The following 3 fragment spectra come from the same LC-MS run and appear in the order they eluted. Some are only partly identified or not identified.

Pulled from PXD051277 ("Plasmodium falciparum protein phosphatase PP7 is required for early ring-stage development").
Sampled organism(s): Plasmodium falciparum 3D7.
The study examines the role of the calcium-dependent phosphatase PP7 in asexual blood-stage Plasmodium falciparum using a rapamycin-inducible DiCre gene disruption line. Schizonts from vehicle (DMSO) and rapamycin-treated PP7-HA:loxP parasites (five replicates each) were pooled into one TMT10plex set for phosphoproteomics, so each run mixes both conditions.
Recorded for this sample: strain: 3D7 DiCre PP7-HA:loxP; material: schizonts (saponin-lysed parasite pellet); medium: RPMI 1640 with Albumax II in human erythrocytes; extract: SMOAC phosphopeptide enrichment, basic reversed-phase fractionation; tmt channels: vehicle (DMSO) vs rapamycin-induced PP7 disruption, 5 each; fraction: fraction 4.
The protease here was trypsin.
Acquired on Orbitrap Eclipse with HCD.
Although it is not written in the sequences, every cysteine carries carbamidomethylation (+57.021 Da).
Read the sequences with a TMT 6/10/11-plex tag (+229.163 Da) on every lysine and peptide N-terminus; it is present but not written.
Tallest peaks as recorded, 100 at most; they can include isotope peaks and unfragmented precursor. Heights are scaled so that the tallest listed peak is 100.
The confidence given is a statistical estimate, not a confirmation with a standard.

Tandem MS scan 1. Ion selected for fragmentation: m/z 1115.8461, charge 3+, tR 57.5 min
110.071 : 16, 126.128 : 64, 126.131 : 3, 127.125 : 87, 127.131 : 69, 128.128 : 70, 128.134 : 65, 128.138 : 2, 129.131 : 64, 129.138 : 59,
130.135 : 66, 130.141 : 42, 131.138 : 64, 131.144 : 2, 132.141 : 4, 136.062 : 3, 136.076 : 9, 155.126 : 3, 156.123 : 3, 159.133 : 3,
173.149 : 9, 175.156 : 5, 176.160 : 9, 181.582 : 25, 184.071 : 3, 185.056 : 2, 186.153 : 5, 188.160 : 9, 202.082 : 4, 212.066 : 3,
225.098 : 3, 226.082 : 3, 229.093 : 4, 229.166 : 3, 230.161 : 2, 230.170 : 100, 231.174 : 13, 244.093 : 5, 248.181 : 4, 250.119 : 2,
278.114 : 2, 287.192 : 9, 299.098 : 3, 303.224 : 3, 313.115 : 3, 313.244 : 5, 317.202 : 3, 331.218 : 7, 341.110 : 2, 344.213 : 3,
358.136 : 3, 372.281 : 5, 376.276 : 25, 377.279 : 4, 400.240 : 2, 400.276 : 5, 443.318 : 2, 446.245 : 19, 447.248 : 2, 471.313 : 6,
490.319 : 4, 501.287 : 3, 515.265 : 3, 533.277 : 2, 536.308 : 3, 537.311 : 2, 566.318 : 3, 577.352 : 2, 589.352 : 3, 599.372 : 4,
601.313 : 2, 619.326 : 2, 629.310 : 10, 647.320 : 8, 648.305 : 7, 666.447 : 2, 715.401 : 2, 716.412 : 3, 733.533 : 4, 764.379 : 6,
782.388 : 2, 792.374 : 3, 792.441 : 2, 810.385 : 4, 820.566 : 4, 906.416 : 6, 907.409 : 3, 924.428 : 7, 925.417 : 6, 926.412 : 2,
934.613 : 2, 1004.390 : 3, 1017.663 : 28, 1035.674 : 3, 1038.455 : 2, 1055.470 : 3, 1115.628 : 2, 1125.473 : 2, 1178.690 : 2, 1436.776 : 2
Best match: TDSNYNMSNENES(+79.97)ISGDNENSKK with an M+1 precursor
ID confidence: 0.50
Competing matches: TDSNYNMS(+79.97)NENESISGDNENSKK with an M+1 precursor (0.45)
Neutral mass: 3344.516 Da (M+1 peak)
Ion assignments (first sequence):
reporter: 126.128
reporter: 126.131
reporter: 127.125
reporter: 127.131
reporter: 128.128
reporter: 128.134
reporter: 128.138
reporter: 129.131
reporter: 129.138
reporter: 130.135
reporter: 130.141
reporter: 131.138
reporter: 131.144
reporter M+1: 132.141
imm(Y): 136.076
whole tag: 230.170
whole tag M+1: 231.174
a1: 303.224
b1: 331.218
NEN internal: 358.136
y1: 376.276
y1 M+1: 377.279
b2: 446.245
b2 M+1: 447.248
b3-H2O: 515.265
b3: 533.277
y6++: 589.352
a4: 619.326
b4-H2O: 629.310
b4: 647.320
y2: 733.533
a5: 782.388
b5-H2O: 792.374
b5: 810.385
y3: 820.566
b6-H2O: 906.416
b6: 924.428
y4: 934.613
b7: 1055.470
b8-NH3: 1125.473
y9: 1436.776

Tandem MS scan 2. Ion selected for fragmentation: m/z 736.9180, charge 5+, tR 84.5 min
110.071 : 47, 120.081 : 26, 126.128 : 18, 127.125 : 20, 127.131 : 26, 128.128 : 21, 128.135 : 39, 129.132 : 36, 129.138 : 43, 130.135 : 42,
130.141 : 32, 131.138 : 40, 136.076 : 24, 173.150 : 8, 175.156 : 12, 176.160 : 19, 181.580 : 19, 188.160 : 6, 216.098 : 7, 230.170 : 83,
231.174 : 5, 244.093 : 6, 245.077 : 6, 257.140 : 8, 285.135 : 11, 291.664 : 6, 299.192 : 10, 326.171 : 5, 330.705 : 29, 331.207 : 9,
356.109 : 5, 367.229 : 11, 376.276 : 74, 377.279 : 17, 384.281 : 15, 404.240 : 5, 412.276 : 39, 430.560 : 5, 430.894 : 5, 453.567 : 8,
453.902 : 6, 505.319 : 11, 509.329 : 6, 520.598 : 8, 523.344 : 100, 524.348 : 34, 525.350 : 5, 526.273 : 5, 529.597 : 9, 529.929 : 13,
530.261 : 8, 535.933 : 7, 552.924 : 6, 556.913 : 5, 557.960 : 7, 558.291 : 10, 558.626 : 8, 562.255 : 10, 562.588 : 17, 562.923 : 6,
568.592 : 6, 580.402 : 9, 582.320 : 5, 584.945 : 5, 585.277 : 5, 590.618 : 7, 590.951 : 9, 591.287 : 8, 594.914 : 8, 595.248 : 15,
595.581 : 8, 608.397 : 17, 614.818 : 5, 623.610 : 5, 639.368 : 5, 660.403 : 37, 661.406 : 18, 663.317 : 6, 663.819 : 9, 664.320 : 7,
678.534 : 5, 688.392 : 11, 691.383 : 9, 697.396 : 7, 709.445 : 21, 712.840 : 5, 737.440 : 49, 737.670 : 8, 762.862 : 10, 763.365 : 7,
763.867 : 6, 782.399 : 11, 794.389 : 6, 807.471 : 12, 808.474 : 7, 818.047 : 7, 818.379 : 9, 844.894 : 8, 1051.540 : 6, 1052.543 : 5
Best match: HTNAEGRS(+79.97)RS(+79.97)S(+79.97)NNIYTNEEDEFHFK
ID confidence: 0.40
Competing matches: HTNAEGRSRS(+79.97)S(+79.97)NNIY(+79.97)TNEEDEFHFK (0.10); HTNAEGRS(+79.97)RS(+79.97)SNNIY(+79.97)TNEEDEFHFK (0.10); HTNAEGRS(+79.97)RSS(+79.97)NNIY(+79.97)TNEEDEFHFK (0.10)
Neutral mass: 3679.554 Da
Ion assignments (first sequence):
imm(H): 110.071
imm(F): 120.081
reporter: 126.128
reporter: 127.125
reporter: 127.131
reporter: 128.128
reporter: 128.135
reporter: 129.132
reporter: 129.138
reporter: 130.135
reporter: 130.141
reporter: 131.138
imm(Y): 136.076
whole tag: 230.170
whole tag M+1: 231.174
b3++: 291.664
y3++: 330.705
y3++ M+1: 331.207
b1: 367.229
y1: 376.276
y1 M+1: 377.279
y4++: 404.240
y2: 523.344
y2 M+1: 524.348
y2 M+2: 525.350
y6++: 526.273
b3: 582.320
y3: 660.403
y3 M+1: 661.406
y10++: 762.862
y10++ M+1: 763.365
y10++ M+2: 763.867
b5: 782.399
y4: 807.471
y4 M+1: 808.474
y6: 1051.540
y6 M+1: 1052.543

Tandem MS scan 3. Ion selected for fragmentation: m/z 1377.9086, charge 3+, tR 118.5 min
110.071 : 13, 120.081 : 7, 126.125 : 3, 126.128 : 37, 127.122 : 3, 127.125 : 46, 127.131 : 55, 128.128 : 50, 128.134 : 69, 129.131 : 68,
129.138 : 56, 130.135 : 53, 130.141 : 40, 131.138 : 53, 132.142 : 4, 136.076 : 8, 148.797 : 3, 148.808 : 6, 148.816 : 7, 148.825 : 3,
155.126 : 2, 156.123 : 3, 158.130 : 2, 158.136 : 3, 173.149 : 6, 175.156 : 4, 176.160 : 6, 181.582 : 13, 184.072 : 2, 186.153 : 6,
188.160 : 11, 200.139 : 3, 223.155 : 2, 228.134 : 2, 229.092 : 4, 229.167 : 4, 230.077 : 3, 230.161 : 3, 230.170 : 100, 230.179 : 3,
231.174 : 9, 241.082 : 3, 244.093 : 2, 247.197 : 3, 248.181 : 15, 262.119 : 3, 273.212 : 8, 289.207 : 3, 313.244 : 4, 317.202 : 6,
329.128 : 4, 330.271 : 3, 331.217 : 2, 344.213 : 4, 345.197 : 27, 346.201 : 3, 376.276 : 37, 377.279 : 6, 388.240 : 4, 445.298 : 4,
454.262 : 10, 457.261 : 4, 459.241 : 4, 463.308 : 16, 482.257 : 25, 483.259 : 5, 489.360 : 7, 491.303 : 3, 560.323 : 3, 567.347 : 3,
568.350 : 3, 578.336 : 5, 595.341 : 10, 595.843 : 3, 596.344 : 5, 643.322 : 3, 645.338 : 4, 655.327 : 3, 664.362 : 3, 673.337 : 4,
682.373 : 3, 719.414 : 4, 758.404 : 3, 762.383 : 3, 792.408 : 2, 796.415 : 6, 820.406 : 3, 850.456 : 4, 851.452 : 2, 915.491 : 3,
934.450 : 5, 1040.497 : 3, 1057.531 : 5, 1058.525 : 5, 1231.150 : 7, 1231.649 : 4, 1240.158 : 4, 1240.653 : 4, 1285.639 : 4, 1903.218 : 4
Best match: DHISNFNLDEVES(+79.97)S(+79.97)AQDET(+79.97)NEAKS(+79.97)DDSK
ID confidence: 0.65
Neutral mass: 4130.704 Da
Ion assignments:
imm(H): 110.071
imm(F): 120.081
reporter: 126.125
reporter: 126.128
reporter: 127.122
reporter: 127.125
reporter: 127.131
reporter: 128.128
reporter: 128.134
reporter: 129.131
reporter: 129.138
reporter: 130.135
reporter: 130.141
reporter: 131.138
reporter M+1: 132.142
y2-H2O++: 223.155
whole tag: 230.170
whole tag M+1: 231.174
a1: 317.202
b1: 345.197
b1 M+1: 346.201
y1: 376.276
y1 M+1: 377.279
y2-H2O: 445.298
a2: 454.262
y2: 463.308
b2: 482.257
b2 M+1: 483.259
y3-H2O: 560.323
a3: 567.347
y3: 578.336
b3: 595.341
b3 M+1: 596.344
b9++: 643.322
b4-H2O: 664.362
b4: 682.373
y5-H3PO4: 762.383
b5: 796.415
b7-NH3: 1040.497
b7: 1057.531
b7 M+1: 1058.525
b9: 1285.639